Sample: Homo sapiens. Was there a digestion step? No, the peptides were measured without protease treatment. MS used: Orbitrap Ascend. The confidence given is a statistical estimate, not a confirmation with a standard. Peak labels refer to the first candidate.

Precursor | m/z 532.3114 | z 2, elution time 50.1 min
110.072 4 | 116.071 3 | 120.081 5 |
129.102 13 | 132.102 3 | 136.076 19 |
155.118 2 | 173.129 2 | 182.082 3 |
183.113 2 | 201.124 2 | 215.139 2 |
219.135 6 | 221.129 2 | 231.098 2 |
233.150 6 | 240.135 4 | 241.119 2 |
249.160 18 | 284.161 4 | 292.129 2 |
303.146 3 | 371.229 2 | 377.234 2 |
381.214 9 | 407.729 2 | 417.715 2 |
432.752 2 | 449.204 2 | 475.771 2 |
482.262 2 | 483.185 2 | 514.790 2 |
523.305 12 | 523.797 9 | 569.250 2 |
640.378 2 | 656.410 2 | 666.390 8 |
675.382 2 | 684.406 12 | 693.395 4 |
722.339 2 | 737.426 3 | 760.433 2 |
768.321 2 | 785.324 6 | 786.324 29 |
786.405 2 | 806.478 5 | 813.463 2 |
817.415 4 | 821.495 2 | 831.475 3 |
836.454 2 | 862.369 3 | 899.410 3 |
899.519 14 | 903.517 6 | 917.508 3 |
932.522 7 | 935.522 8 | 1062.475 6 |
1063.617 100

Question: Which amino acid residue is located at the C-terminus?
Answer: L/I = leucine or isoleucine.

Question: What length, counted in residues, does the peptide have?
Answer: Residue count: 9.

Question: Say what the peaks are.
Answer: 132.10 -> y1; 233.15 -> y2; 693.40 -> y6; 806.48 -> y7; 935.52 -> y8; 371.23 -> b3; 760.43 -> b6; 831.48 -> b7; 932.52 -> b8; 215.14 -> y2-18; 675.38 -> y6-18; 917.51 -> y8-18; 240.14 -> b2-18; 241.12 -> b2-17; 813.46 -> b7-18; 407.73 -> b7-17(2+); 523.31 -> precursor-18(2+); 523.80 -> precursor-17(2+); 1063.62 -> precursor; 120.08 -> F immonium

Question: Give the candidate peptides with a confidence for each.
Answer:
#1 KEIFNKATL (confidence 99%)